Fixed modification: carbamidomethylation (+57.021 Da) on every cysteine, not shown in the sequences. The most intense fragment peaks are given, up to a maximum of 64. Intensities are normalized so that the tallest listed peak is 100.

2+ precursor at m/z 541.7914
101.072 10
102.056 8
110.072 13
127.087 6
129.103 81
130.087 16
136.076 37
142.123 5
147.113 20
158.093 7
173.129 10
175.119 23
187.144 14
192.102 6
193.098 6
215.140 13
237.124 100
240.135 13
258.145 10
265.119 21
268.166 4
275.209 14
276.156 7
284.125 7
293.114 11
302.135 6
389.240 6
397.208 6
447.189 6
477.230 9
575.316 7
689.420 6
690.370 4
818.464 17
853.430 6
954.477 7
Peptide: unidentified

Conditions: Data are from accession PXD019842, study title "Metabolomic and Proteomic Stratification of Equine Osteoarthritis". Taxon: Equus caballus. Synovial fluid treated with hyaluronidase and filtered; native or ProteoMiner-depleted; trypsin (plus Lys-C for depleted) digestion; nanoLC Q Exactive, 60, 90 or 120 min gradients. Conditions of this sample: material: synovial fluid; extract: native (no depletion). Digestion: trypsin. Mass spectrometer used: Q Exactive.